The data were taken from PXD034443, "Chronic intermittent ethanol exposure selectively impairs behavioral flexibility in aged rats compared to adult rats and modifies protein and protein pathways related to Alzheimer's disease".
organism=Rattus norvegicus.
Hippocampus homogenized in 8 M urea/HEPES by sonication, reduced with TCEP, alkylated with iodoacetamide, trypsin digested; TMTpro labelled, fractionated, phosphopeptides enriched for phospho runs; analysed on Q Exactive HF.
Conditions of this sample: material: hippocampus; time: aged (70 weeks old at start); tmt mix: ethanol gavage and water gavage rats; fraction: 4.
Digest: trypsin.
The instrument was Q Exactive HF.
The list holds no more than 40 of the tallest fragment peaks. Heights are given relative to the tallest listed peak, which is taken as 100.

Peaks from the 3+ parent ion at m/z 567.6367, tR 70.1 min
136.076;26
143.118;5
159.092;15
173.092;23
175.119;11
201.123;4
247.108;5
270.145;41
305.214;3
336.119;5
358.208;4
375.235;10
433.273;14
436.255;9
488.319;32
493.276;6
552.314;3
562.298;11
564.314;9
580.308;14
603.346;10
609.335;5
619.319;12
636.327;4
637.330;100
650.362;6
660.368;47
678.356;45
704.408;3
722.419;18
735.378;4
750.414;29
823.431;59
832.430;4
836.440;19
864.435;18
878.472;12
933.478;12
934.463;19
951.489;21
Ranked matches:
- (tmtpro)-MGSGIQYGDISLR | secure, 99%
Molecular formula: C67[13C]7H122N18[15N]2O23S | Theoretical neutral mass: 1699.8888 Da | Precursor error: -0.3 ppm | Matched intensity: 69% | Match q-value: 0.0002
Annotation: 136.076 [Imm-Y]; 175.119 [y1]; 201.123 [IS internal]; 305.214 [intact tag]; 336.119 [YGD internal]; 358.208 [y3-NH3]; 375.235 [y3]; 436.255 [b1]; 488.319 [y4]; 493.276 [b2]; 552.314 [a3]; 562.298 [b3-H2O]; 580.308 [b3]; 603.346 [y5]; 609.335 [a4]; 619.319 [b4-H2O]; 637.330 [b4]; 660.368 [y6]; 722.419 [a5]; 750.414 [b5]; 823.431 [y7]; 878.472 [b6]; 933.478 [y8-H2O]; 934.463 [y8-NH3]; 951.489 [y8]